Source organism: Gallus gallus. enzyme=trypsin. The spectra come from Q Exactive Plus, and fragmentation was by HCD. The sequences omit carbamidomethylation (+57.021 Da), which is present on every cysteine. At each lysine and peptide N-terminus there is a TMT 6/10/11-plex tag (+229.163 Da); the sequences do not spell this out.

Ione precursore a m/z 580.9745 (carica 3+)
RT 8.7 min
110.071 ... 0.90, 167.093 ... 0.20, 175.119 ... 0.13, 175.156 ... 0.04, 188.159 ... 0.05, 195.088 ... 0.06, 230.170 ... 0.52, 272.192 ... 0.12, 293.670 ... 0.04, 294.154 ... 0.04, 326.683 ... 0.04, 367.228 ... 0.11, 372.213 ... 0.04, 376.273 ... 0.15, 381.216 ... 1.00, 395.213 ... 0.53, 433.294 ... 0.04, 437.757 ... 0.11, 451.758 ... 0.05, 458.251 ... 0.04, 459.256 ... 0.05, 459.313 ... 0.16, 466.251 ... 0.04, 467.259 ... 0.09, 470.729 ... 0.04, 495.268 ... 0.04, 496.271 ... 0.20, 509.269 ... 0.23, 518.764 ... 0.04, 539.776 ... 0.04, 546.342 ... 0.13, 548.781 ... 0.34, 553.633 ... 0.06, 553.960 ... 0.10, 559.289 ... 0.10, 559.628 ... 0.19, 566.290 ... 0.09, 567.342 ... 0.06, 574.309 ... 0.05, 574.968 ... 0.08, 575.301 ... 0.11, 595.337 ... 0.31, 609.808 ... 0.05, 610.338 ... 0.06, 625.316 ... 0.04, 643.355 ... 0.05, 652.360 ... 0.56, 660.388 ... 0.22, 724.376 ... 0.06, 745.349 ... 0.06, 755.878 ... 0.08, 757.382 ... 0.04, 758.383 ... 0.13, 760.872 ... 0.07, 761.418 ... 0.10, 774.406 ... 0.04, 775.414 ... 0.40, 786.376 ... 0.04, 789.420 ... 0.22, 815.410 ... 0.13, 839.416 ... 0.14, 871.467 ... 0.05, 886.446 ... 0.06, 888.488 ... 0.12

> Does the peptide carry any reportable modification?
Yes, modified as follows: oxidation on M10.

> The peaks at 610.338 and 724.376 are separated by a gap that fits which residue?
Measured gap 114.038 versus residue mass 114.043: a match to asparagine (N).

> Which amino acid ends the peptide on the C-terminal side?
Lysine (K).

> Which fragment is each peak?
{"y1 +K": 376.273, "y3 +SM[Oxidation]": 610.338, "y4 +N": 724.376, "y5 +D": 839.416, "b1 +H": 367.228, "b2 +E": 496.271, "b3 +V": 595.337, "b4 +G": 652.360, "b4(2+)": 326.683, "b5 +H": 789.420, "b5(2+)": 395.213, "b6(2+) +I": 451.758, "b7(2+) +D": 509.269, "b8(2+) +N": 566.290, "b9(2+) +S": 609.808, "y2-64": 459.313, "y3-64": 546.342, "y4-64": 660.388, "y5-64": 775.414, "a3": 567.342, "p-18(3+)": 574.968, "p-17(3+)": 575.301, "internal-GH-28": 167.093, "internal-GH": 195.088, "internal-VGH": 294.154, "H immonium": 110.071, "cleaved tag": 230.170}

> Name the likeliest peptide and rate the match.
HEVGHIDNSM[Oxidation]K (0.99)